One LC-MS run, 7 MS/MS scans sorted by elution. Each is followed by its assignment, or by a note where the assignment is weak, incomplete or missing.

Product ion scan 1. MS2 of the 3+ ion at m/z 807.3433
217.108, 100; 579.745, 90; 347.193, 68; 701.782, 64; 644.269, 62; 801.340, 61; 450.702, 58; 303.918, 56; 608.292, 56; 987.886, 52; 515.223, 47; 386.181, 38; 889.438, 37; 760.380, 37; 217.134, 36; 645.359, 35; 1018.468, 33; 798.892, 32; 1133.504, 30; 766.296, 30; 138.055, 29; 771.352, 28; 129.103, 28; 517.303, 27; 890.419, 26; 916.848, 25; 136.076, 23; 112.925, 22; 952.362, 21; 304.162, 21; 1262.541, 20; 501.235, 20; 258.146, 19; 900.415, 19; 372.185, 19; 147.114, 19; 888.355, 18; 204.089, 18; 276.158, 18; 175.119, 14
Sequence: GRQEHYEEEEDEEDGAAVAEK (0.99)
Calculated mass: 2419.0048 Da | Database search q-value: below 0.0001 | Protein match: Golgi integral membrane protein 4 (Golim4, Q8BXA1) | Location: 628-648 | Species: Mus musculus | Measured neutral mass: 2419.008 Da
Annotation:
y1+ +K 147.114
y2+ +E 276.158
y3+ +A 347.193
y5+ +AV 517.303
y7+ +GA 645.359
y8+ +D 760.380
y9+ +E 889.438
y10+ +E 1018.468
y11+ +D 1133.504
y12+ +E 1262.541
b5+ 608.292
b6+ +Y 771.352
b6++ 386.181
b7++ +E 450.702
b8++ +E 515.223
b9++ +E 579.745
b10++ +E 644.269
b11++ +D 701.782
b12++ +E 766.296
b15++ +EDG 916.848
b16++ +A 952.362
b17++ +A 987.886
y1-H2O+ 129.103
y2-H2O+ 258.146
y8-NH3++ 372.185
y10-NH3++ 501.235
p-H2O+++ 801.340
immonium Y 136.076

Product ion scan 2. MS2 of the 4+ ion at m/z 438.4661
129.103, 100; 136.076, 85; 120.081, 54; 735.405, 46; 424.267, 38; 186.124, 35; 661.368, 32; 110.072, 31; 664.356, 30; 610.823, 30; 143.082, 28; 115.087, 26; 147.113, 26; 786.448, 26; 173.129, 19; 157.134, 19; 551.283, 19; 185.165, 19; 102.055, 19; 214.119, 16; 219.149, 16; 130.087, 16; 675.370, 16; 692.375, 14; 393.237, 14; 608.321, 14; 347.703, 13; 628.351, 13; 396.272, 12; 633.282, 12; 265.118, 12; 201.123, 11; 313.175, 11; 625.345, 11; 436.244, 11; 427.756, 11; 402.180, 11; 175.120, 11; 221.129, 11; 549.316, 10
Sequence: NYKSEEEFVHINNK (0.60)
Measured neutral mass: 1749.835 Da
Annotation:
y1+ +K 147.113
y5+ 625.345
y5++ 313.175
y7++ +FV 436.244
y1-H2O+ 129.103
y1-NH3+ 130.087
y5-NH3+ 608.321
immonium E 102.055
immonium H 110.072
immonium F 120.081
immonium Y 136.076

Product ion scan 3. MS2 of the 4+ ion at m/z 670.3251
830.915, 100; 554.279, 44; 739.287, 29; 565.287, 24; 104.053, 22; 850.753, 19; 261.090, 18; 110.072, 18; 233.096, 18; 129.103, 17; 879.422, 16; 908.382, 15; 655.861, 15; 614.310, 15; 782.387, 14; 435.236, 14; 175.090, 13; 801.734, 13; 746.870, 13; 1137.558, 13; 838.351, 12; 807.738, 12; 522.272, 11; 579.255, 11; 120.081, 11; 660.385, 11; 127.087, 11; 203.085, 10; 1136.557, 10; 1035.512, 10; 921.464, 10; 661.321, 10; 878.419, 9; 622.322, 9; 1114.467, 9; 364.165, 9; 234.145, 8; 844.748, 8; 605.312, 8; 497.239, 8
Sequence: GRYLVALGHAYHPEEFVC(cam)SQC(cam)GK (0.90)
Calculated mass: 2677.2530 Da | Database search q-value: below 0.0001 | Protein match: PDZ and LIM domain protein 7 (Pdlim7, Q3TJD7) | Location: 291-313 | Species: Mus musculus | Measured neutral mass: 2677.271 Da
Annotation:
y3+ +C(cam)GK 364.165
y5+ +SQ 579.255
y6+ +C(cam) 739.287
y7+ +V 838.351
y9+ +EF 1114.467
b6+ 660.385
b14+++ 522.272
b15+++ +E 565.287
b16+++ +F 614.310
y1-H2O+ 129.103
immonium H 110.072
immonium F 120.081

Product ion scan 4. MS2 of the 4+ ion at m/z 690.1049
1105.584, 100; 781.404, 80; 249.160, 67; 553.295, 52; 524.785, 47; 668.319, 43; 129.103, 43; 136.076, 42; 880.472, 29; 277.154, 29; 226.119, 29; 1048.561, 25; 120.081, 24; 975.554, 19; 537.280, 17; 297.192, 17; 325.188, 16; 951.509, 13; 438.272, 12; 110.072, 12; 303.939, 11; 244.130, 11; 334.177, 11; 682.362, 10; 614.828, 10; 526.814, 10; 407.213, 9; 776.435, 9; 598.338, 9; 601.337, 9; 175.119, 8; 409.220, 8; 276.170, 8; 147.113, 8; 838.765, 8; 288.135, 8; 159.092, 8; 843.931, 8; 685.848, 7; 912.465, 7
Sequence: DKTEFSIIHYAGKVDYNASAWLTK (0.60)
Measured neutral mass: 2756.390 Da
Annotation:
y1+ +K 147.113
y7+ 776.435
y15++ 843.931
y16++ +H 912.465
y22+++ 838.765
b2+ +DK 244.130
y1-H2O+ 129.103
y5-NH3+ 601.337
b2-H2O+ 226.119
p-NH3++++ 685.848
immonium H 110.072
immonium F 120.081
immonium Y 136.076
immonium W 159.092

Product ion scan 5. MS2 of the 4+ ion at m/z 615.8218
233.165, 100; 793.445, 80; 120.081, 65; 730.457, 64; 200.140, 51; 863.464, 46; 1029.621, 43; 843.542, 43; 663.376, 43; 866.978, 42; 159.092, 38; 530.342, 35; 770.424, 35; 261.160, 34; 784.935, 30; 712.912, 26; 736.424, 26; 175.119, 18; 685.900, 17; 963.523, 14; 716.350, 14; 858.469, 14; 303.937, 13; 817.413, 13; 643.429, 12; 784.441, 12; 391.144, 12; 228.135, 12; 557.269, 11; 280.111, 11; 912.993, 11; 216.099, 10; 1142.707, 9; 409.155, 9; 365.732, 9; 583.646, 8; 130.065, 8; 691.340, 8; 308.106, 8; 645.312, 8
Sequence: NIC(cam)FTVWDVGGQDKIRPLWR (0.90)
Calculated mass: 2459.2532 Da | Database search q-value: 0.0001 | Measured neutral mass: 2459.258 Da
Annotation:
y1+ +R 175.119
y11++ 663.376
y12++ +V 712.912
y13++ +D 770.424
y14++ +W 863.464
y15++ +V 912.993
y16++ +T 963.523
b2+ +NI 228.135
a2+ 200.140
internal-C(cam)FT-H2O 391.144
internal-C(cam)FT 409.155
immonium F 120.081
immonium W 159.092
Looks chimeric with: IFNTNNLWISLGAVKR, 3+, precursor 616.02. Ions: b2+ 261.160, y5+ 530.342, y6+ 643.429, y7+ 730.457, y8+ 843.542, y9+ 1029.621, y10+ 1142.707

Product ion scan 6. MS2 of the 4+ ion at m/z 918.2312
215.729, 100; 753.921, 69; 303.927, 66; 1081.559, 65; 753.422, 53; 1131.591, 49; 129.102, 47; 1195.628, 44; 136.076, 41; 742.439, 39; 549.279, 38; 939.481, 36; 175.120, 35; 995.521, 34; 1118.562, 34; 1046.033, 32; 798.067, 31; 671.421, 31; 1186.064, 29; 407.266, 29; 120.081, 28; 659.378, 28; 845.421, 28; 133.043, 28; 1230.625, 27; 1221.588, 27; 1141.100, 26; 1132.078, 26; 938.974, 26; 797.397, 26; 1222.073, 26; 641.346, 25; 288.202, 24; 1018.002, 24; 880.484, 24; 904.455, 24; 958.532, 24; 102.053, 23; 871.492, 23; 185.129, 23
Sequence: QSKPVTTPEEIAQVATISANGDKDIGNIISDAMKK (0.60)
Measured neutral mass: 3668.896 Da
Annotation:
y18++ 938.974
y19++ +I 995.521
y20++ +T 1046.033
y21++ +A 1081.559
y24++ +AQV 1230.625
b10++ 549.279
b12++ +IA 641.346
y1-H2O+ 129.102
y18++ 13C 939.481

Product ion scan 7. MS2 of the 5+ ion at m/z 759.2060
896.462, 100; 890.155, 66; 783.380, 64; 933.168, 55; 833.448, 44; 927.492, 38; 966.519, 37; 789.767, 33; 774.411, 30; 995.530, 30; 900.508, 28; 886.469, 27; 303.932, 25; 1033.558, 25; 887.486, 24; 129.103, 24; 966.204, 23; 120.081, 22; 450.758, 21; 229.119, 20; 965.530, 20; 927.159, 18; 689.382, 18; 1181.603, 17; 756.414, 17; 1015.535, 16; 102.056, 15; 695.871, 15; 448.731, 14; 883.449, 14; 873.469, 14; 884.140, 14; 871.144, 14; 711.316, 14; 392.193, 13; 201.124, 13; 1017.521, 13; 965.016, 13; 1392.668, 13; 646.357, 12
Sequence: VIHDNFGIVEGLMTTVHAITATQKTVDGPSGKLWR (0.90)
Calculated mass: 3790.9829 Da | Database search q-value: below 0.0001 | Measured neutral mass: 3790.994 Da
Annotation:
y8+ 900.508
y8++ 450.758
y9+ +D 1015.535
y18++ 965.016
y19++ +H 1033.558
y19+++ 689.382
y22+++ +TTV 789.767
y23+++ +M 833.448
y24+++ +L 871.144
y25+++ +G 890.155
y26+++ +E 933.168
b7+ 783.380
b7++ 392.193
b8+ +I 896.462
b8++ 448.731
b9+ +V 995.530
b11+ +EG 1181.603
b22+++ 774.411
internal-TV 201.124
internal-VE 229.119
immonium E 102.056
immonium F 120.081

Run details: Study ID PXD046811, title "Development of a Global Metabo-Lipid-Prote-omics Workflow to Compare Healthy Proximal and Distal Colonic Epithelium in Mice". Taxon: Mus musculus. Sample conditions: genotype: wild type; health: healthy. The proteins were cleaved with trypsin. Which instrument and fragmentation? Q Exactive HF-X and HCD.